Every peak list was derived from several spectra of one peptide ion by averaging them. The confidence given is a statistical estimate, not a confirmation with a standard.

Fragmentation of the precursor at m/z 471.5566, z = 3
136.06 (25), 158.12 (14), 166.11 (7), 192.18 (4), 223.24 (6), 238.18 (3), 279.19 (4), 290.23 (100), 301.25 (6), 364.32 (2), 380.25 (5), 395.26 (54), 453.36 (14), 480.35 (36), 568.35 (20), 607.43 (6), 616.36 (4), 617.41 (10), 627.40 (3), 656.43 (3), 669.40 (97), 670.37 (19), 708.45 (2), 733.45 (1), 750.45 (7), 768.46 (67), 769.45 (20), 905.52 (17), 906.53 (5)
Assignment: HAGEIHVTYDDR [0.99]
Formula: C60H89N19O21 | Monoisotopic mass: 1411.6480 Da | Explained intensity: 92%
Interpreted peaks:
136.06: immonium Y
158.12: y1-NH3
192.18: b2-NH3
238.18: a3
290.23: y2
395.26: b4
453.36: y7 2+
480.35: a5
568.35: y4
617.41: a6
627.40: b6-H2O
669.40: y5
670.37: y5 iso1
750.45: y6-H2O
768.46: y6
769.45: y6 iso1
905.52: y7
906.53: y7 iso1

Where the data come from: The sample is from Zea mays. Fragment ions were generated by HCD. Fragments were measured at unit resolution, so match them within 0.5 m/z.